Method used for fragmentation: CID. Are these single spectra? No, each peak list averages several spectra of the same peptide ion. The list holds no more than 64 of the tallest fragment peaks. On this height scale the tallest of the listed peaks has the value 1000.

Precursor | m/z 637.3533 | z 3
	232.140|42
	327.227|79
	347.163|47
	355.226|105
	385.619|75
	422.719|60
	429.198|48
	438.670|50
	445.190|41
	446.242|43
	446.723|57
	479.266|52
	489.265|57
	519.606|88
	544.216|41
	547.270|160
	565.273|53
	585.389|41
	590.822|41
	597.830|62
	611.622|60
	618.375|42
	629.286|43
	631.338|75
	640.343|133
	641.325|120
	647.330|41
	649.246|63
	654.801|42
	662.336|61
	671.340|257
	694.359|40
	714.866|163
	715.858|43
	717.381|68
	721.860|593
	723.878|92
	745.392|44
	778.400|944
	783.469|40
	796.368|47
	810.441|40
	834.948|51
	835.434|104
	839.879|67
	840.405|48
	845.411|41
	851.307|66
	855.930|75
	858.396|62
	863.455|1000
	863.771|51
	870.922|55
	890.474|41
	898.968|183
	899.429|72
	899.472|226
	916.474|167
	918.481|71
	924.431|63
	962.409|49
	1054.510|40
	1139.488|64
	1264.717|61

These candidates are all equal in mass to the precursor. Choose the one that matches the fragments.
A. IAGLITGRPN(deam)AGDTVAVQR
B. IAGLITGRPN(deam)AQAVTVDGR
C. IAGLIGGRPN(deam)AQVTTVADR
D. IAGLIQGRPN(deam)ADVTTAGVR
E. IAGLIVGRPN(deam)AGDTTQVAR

Selected: B, IAGLITGRPN(deam)AQAVTVDGR.

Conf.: 99%
Ions assigned:
* 232.140 = y2
* 347.163 = y3
* 355.226 = b4
* 429.198 = y4-NH3
* 446.242 = y4
* 489.265 = b10-NH3++
* 547.270 = y5
* 631.338 = precursor-H2O+++
* 662.336 = y13-H2O++
* 671.340 = y13++
* 717.381 = y7
* 721.860 = y14++
* 723.878 = b15-H2O++
* 778.400 = y15++
* 834.948 = y16++
* 863.455 = y17++
* 890.474 = y18-NH3++
* 898.968 = y18++
* 899.472 = y9-NH3
* 916.474 = y9
* 1264.717 = b13